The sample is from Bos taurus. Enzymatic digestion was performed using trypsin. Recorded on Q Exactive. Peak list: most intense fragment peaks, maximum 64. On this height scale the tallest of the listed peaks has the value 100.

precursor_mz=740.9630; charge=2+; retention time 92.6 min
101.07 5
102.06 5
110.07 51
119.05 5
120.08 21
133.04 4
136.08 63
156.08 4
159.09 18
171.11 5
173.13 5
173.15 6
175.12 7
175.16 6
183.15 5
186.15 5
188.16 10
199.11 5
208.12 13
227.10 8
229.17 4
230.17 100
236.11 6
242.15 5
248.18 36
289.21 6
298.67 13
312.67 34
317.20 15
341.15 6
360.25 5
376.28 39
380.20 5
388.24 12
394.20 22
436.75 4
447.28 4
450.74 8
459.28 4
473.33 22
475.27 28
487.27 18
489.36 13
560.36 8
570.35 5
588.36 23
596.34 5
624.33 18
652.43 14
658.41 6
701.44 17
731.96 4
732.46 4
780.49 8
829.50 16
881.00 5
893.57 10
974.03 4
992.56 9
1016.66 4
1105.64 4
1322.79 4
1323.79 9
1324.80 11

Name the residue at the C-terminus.
K (lysine).

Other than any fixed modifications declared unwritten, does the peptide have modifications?
Yes. The peptide carries the following: a TMT 6/10/11-plex tag on the N-terminus and a TMT 6/10/11-plex tag on K9.

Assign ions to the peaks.
230.17: tag ion
136.08: immonium Y
376.28: y1+
475.27: b3+
588.36: b4+
701.44: b5+
829.50: b6+
317.20: b1+
652.43: y3+
489.36: y2+
388.24: b2+
893.57: y5+
992.56: b7+
560.36: a4+
780.49: y4+
289.21: a1+
360.25: a2+
570.35: b4-H2O+
101.07: immonium Q
447.28: a3+
732.46: p-NH3++
731.96: p-H2O++
1105.64: b8+

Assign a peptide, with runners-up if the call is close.
(+229.16)-SASILQYLK(+229.16)
Confidence in the match: confident

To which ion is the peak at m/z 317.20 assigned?
You are looking at b1+ at m/z 317.20, which corresponds to the first residue (S), charge 1+.